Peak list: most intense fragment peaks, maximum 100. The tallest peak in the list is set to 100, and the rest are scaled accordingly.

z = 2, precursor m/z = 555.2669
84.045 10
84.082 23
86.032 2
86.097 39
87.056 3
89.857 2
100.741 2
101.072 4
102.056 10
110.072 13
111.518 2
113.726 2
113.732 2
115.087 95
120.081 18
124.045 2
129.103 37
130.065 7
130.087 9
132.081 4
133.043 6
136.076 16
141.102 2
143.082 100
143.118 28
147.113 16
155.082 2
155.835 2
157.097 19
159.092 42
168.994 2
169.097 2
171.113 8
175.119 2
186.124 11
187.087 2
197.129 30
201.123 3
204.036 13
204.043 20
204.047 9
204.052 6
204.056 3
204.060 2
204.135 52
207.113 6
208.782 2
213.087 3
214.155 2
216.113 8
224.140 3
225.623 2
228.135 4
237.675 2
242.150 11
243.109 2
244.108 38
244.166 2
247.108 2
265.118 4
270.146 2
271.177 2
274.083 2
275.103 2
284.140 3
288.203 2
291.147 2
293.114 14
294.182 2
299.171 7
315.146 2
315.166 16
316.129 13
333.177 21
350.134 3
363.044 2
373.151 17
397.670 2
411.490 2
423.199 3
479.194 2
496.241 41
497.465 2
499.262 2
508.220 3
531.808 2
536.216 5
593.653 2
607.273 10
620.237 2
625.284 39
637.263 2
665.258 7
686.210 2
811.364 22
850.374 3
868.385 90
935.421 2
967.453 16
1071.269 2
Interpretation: AAVGWEYEGK [firm, 99%]
Mods: none; Molecular formula: C51H72N12O16; Monoisotopic mass: 1108.5189 Da; Precursor mass error: +0.3 ppm; Bonds covered: 8 of 9; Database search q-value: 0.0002; Measured neutral mass: 1108.519 Da
Annotated peaks: y1 147.113 | y2 204.135 | y3 333.177 | y4 496.241 | y5 625.284 | y6 811.364 | y7 868.385 | y8 967.453 | b2 143.082 | b3 242.150 | b4 299.171 | y1-H2O 129.103 | y1-NH3 130.087 | y2-H2O 186.124 | y3-H2O 315.166 | y5-H2O 607.273 | y6-NH3 2+ 397.670 | y7-H2O 850.374 | b3-H2O 224.140 | a2 115.087 | a3 214.155 | a4 271.177 | internal AV-CO 143.118 | internal VG 157.097 | internal AV 171.113 | internal GW-CO 216.113 | internal AVG 228.135 | internal GW 244.108 | internal EY-CO 265.118 | internal EY-H2O 275.103 | internal EY 293.114 | internal WE 316.129 | internal YEG 350.134 | internal GWE 373.151 | internal WEY 479.194 | internal GWEY 536.216 | Imm-E-H2O 84.045 | Imm-K-NH3 84.082 | Imm-E 102.056 | Imm-Y 136.076 | Imm-W 159.092

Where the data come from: enzyme=trypsin. Analysis was carried out on Q Exactive.